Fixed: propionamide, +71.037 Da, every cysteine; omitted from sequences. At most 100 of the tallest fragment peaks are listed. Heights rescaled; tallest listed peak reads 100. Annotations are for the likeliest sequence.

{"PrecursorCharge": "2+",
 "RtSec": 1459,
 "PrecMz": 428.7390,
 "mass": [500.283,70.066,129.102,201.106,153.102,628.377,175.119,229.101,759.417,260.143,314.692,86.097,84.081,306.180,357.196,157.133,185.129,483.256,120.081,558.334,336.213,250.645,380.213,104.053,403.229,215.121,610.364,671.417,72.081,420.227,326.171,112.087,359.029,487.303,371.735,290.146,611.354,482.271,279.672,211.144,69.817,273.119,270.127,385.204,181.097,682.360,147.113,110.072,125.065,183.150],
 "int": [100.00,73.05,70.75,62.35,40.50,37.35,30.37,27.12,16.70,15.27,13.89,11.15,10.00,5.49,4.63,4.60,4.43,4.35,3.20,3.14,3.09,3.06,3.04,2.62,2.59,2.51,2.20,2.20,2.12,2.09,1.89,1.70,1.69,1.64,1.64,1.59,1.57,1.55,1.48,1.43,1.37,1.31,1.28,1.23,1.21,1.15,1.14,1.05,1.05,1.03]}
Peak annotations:
y1	175.12
y2	290.15
y3	403.23
y4	500.28
y4²⁺	250.65
y5	628.38
y5²⁺	314.69
y6	759.42
y6²⁺	380.21
b2	229.10
b3	357.20
b6	682.36
y2-NH3	273.12
y4-H2O	482.27
y4-NH3	483.26
y5-H2O	610.36
y5-NH3	611.35
y5-NH3²⁺	306.18
a2	201.11
p-NH3²⁺	420.23
int PL-CO	183.15
int PL	211.14
int MK	260.14
int PLD	326.17
imm. P	70.07
imm. K-NH3	84.08
imm. L/I	86.10
imm. M	104.05
imm. R-NH3	112.09
Top candidate: PMKPLDR
P(correct): 99%
Next best: -
Modified residues: none; Calculated monoisotopic mass: 855.4637 Da; Explained intensity: 74%; Cleavages seen: 6 of 6; Precursor neutral mass: 855.463 Da; Cleavage: one end was not made by the enzyme; Order not shown by the fragments: none

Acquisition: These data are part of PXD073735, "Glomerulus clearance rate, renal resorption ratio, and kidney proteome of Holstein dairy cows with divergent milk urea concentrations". Taxonomy: Bos taurus. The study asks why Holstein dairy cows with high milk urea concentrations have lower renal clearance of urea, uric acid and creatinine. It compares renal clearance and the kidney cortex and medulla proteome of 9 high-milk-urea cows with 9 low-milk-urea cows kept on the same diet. Sample conditions: strain: German Holstein; material: kidney cortex and medulla; medium: total mixed ration, 15% crude protein. Protease for the digest: trypsin. Acquisition instrument: Q Exactive HF.